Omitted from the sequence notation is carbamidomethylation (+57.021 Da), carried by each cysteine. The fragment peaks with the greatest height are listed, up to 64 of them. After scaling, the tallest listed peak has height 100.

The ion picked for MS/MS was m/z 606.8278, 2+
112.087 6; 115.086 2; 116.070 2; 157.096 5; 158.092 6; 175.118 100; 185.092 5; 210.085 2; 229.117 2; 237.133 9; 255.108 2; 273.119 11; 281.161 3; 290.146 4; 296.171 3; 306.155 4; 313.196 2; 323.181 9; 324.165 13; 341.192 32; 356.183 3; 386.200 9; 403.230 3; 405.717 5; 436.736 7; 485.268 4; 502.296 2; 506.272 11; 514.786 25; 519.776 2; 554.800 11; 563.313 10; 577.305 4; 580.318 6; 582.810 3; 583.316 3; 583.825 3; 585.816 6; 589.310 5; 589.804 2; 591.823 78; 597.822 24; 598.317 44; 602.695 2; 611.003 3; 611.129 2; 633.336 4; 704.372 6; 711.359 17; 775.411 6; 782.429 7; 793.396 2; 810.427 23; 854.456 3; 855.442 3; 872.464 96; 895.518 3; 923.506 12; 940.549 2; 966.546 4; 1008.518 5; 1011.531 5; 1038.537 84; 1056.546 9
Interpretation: SPRPAAMVLDR (almost certain, 99%)
Modifications: none
Calculated mass: 1211.6445 Da
Precursor error: -2.8 ppm
Backbone bonds with an ion: 10 of 10
Observed mass: 1211.641 Da
Stretches of unproven order: none
Assigned peaks:
112.087 6 = imm(R-NH3); 115.086 2 = ?; 116.070 2 = ?; 157.096 5 = a2; 158.092 6 = y1-NH3; 175.118 100 = y1; 185.092 5 = b2; 210.085 2 = ?; 229.117 2 = internal-LD; 237.133 9 = ?; 255.108 2 = ?; 273.119 11 = y2-NH3; 281.161 3 = ?; 290.146 4 = y2; 296.171 3 = ?; 306.155 4 = ?; 313.196 2 = a3; 323.181 9 = b3-H2O; 324.165 13 = b3-NH3; 341.192 32 = b3; 356.183 3 = b7(2+); 386.200 9 = y3-NH3; 403.230 3 = y3; 405.717 5 = b8(2+); 436.736 7 = y8(2+); 485.268 4 = y4-NH3; 502.296 2 = y4; 506.272 11 = y9-NH3(2+); 514.786 25 = y9(2+); 519.776 2 = b10(2+); 554.800 11 = y10-NH3(2+); 563.313 10 = y10(2+); 577.305 4 = ?; 580.318 6 = b6; 582.810 3 = ?; 583.316 3 = ?; 583.825 3 = ?; 585.816 6 = ?; 589.310 5 = ?; 589.804 2 = ?; 591.823 78 = ?; 597.822 24 = prec-H2O(2+); 598.317 44 = prec-NH3(2+); 602.695 2 = ?; 611.003 3 = ?; 611.129 2 = ?; 633.336 4 = y5; 704.372 6 = y6; 711.359 17 = b7; 775.411 6 = y7; 782.429 7 = a8; 793.396 2 = b8-NH3; 810.427 23 = b8; 854.456 3 = y8-H2O; 855.442 3 = y8-NH3; 872.464 96 = y8; 895.518 3 = a9; 923.506 12 = b9; 940.549 2 = ?; 966.546 4 = ?; 1008.518 5 = ?; 1011.531 5 = y9-NH3; 1038.537 84 = b10; 1056.546 9 = ?

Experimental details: Recorded for this sample: run type: standard. Fragmentation | HCD. Sample: chemically synthesised peptides.